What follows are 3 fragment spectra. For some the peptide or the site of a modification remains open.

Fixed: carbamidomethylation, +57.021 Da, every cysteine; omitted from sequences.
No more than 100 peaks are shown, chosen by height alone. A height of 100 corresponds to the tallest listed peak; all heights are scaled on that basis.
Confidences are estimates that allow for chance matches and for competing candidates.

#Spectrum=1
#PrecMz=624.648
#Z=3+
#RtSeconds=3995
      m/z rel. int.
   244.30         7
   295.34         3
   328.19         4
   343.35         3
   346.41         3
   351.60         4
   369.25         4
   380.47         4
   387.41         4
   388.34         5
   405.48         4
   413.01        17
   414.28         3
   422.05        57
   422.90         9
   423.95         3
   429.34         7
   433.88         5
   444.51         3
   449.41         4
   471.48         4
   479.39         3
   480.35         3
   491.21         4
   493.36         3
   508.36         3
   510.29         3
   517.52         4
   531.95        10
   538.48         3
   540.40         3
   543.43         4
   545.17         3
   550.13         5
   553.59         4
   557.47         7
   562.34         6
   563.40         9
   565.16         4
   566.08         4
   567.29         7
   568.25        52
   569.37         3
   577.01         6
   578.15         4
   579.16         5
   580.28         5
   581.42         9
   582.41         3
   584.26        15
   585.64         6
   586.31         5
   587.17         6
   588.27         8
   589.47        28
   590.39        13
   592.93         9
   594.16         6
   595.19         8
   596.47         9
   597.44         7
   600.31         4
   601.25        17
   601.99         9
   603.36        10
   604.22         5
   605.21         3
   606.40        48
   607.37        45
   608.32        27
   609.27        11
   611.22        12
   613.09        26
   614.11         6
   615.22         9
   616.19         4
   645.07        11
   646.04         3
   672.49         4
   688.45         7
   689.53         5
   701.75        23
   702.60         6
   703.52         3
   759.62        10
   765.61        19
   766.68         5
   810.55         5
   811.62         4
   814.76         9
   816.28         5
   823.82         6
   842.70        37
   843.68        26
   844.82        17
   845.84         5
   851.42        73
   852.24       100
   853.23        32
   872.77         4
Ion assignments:
244.30  y2 +PK
429.34  y4 +GK
589.47  y5 +C
688.45  y6 +V
759.62  y7 +A
531.95  y9^2 +CE[+14.0157]
596.47  y10^2 +E
645.07  y11^2 +P
701.75  y12^2 +L
765.61  y13^2 +K
851.42  y15^2 +GD
568.25  y15^3
601.25  y16^3 +V
343.35  b4
471.48  b5 +K
810.55  b8 +LPE
592.93  b11^2 +CE[+14.0157]A
842.70  y15-H2O^2
590.39  y5+i
Peptide candidates: {"AVGDKLPECE[+14.0157]AVCGKPK": 0.75, "AVGDKLPE[+14.0157]CEAVCGKPK": 0.10, "anything else": 0.15}
Too few site-determining ions to place the modification firmly.

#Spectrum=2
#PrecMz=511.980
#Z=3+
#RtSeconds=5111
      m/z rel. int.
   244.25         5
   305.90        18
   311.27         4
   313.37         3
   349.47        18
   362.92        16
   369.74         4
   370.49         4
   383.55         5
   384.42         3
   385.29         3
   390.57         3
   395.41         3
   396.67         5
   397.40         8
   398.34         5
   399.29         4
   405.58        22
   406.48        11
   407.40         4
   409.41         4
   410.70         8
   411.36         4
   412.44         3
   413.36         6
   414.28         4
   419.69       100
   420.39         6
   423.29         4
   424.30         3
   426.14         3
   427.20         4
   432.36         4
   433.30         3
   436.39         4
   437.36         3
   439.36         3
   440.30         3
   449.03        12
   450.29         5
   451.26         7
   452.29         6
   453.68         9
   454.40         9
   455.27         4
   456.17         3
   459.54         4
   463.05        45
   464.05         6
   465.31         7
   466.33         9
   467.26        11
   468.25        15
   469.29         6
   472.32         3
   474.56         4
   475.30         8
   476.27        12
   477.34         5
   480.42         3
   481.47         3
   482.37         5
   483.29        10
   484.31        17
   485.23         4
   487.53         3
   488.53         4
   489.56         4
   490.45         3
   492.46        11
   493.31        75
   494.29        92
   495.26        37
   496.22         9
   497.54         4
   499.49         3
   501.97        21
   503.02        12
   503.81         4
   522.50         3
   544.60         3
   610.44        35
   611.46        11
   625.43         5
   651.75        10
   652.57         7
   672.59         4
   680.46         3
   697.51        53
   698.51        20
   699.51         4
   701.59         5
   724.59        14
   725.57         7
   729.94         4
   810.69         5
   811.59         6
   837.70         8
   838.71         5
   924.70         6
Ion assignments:
610.44  y5
305.90  y5^2
419.69  y7^2 +VK
484.31  y8^2 +E
493.31  y13^3
467.26  b5
697.51  b7 +TE
349.47  b7^2
924.70  b9 +VK
463.05  b9^2
611.46  y5+i
698.51  b7+i
Peptide candidates: {"GR[+14.0157]PAATEVKIPKPR": 0.75, "GRPAATE[+14.0157]VKIPKPR": 0.05, "anything else": 0.20}
Too few site-determining ions to place the modification firmly.

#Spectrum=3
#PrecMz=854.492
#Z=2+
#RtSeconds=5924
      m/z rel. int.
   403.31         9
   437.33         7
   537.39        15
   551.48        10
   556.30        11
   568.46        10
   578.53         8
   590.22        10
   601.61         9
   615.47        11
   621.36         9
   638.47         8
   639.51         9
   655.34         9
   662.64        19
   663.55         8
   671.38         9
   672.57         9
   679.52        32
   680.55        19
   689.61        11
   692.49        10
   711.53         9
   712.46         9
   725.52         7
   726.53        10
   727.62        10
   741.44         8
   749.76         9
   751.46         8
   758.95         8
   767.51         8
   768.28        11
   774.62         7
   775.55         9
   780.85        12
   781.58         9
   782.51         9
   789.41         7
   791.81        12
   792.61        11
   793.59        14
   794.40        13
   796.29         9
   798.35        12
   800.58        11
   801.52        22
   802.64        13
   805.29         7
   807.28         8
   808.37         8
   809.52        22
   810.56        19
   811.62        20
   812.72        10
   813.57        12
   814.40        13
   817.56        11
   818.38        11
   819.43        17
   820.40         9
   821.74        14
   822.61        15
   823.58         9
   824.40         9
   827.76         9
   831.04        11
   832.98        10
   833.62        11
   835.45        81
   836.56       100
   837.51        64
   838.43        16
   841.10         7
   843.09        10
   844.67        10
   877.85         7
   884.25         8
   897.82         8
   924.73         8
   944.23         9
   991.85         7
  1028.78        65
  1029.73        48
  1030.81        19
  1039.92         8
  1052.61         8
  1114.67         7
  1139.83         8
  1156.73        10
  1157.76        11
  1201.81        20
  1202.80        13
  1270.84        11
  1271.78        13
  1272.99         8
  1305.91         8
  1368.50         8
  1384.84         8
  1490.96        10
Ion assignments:
403.31  y4
615.47  y6 +IV
844.67  y8 +TQ
1028.78  y10 +PS
1156.73  y11 +Q
1271.78  y12 +N[+0.9840]
1384.84  y13 +L
798.35  y15^2 +PI
437.33  b4
1305.91  b12
1490.96  b14 +AN
725.52  y7-H2O
726.53  y7-NH3
1139.83  y11-NH3
662.64  b6-H2O
749.76  y14^2 or a7
1029.73  y10+i
Peptide candidates: {"LPILN[+0.9840]QPSTQIVANAK": 0.45, "LPILNQ[+0.9840]PSTQIVANAK": 0.25, "anything else": 0.30}
Too few site-determining ions to place the modification firmly.

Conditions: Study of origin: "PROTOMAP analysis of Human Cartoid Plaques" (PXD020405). Organism of origin: Homo sapiens. Sample conditions: material: carotid atherosclerotic plaque tissue; clinical group: carotid atherosclerosis; method: SDS-PAGE in-gel tryptic digest, label-free LC-MS/MS; fraction: gel band 22. Protein digestion was performed with trypsin. Method used for fragmentation: CID. Low-resolution MS/MS; allow 0.5 m/z on fragment masses.